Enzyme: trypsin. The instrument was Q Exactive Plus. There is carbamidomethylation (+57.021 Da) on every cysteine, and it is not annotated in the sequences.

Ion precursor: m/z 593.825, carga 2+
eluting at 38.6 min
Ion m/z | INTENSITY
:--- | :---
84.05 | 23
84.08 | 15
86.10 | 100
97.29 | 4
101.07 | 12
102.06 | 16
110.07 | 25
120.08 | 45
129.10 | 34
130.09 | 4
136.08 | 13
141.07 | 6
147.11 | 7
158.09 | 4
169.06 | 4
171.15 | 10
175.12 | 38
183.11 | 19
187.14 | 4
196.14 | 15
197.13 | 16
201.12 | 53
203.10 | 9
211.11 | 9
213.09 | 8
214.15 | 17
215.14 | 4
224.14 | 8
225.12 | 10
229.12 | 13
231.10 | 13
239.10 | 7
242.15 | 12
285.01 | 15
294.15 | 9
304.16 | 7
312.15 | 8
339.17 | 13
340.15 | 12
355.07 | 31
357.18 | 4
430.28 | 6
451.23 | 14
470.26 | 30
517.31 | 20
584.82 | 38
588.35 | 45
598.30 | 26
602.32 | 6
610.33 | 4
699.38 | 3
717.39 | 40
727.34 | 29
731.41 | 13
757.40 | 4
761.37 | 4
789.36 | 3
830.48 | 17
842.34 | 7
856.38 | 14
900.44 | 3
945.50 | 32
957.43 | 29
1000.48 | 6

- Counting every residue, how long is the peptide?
  11 amino acid residues.

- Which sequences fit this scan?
  QLDLEASAALR, 0.99

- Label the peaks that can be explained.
  86.10 Imm-L/I | 201.12 int(LD-CO) | 588.35 y6 | 717.39 y7 | 175.12 y1 | 584.82 prec-H2O++ | 945.50 y9 | 470.26 b4 | 84.05 Imm-E-H2O | 517.31 y5 | 830.48 y8 | 214.15 a2 | 102.06 Imm-E | 339.17 b3-H2O | 229.12 int(LD) | 242.15 b2 | 340.15 b3-NH3 | 101.07 a1 | 225.12 b2-NH3 | 224.14 b2-H2O | 430.28 y4 | 357.18 b3 | 158.09 y1-NH3 | 699.38 y7-H2O

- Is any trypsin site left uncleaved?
  No missed sites.

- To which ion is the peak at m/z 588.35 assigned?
  That's y6 at m/z 588.35, in other words the last 6 residues (ASAALR), charge 1+.

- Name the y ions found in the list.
  y1, y4, y5, y6, y7, y8 and y9.